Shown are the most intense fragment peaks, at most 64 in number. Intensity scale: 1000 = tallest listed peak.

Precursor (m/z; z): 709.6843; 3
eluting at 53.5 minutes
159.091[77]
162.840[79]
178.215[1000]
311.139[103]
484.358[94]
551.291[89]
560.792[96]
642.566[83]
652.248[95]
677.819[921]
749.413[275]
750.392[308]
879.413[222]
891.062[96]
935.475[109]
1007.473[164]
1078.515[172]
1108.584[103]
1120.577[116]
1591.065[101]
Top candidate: GK[+114.0429]AHAAVWNAQEAQADFAK
Probability: 90%
Share of listed intensity explained: 38%
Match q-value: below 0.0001
From protein: AH receptor-interacting protein (AIP, O00170)
Protein positions: 272-290
Taxon: Homo sapiens
Residues whose order the peaks leave open: G1-V7, A13-Q14, A15-K19
Fragment ions: 750.392 -> y7 | 749.413 -> b7 | 879.413 -> y8 | 1078.515 -> y10 | 1007.473 -> y9 | 1120.577 -> b10 | 935.475 -> b8 | 560.792 -> b10 2+ | 551.291 -> y5 | 159.091 -> immonium W

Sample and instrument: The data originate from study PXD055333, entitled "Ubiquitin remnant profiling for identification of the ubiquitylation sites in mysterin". In terms of species, the sample is from Homo sapiens. Conditions of this sample: strain: HEK293T; material: cells; genotype: mysterin RING finger and ATPase mutant (H4014N/K2426A/K2775A) overexpression; extract: K-ε-GG ubiquitin remnant peptide enrichment. Proteins were proteolysed with trypsin. The spectra come from Orbitrap Fusion Lumos, and fragmentation was by HCD.